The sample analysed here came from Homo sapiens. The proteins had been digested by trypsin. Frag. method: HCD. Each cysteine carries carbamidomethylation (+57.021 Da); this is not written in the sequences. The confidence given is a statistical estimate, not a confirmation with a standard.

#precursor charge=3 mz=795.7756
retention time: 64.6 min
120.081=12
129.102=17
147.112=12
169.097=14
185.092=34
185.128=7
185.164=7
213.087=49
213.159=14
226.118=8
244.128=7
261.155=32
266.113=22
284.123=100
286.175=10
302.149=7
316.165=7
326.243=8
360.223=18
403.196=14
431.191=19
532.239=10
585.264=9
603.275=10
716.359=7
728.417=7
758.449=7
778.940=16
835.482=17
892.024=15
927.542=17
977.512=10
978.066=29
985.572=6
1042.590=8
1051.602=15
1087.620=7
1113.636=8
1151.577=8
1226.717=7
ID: DPAFTALLTTQLQVQREIVNK
Match confidence: very strong, 99%
PTMs: none
Molecular formula: C106H177N29O33
Calculated mass: 2384.3064 Da
Mass error: -0.6 ppm
Share of listed intensity explained: 92%
Bonds covered: 15 of 20
Taxon: Homo sapiens
Order not fixed by the main ion series: D1-P2, T10-Q11, V14-Q15, R16-I18
Interpreted peaks:
y1: 147.112
y2: 261.155
y3: 360.223
y6: 758.449
y8: 985.572
y9: 1113.636
y10: 1226.717
y12²⁺: 728.417
y13²⁺: 778.940
y14²⁺: 835.482
y15²⁺: 892.024
y16²⁺: 927.542
y17²⁺: 978.066
y18²⁺: 1051.602
b2: 213.087
b3: 284.123
b4: 431.191
b5: 532.239
b6: 603.275
b7: 716.359
y1-H2O: 129.102
y2-NH3: 244.128
y18-H2O²⁺: 1042.590
b3-H2O: 266.113
b6-H2O: 585.264
a2: 185.092
a4: 403.196
int PA: 169.097
int AL: 185.128
int IV-CO: 185.164
int IV: 213.159
int TAL: 286.175
int PAF: 316.165
immonium F: 120.081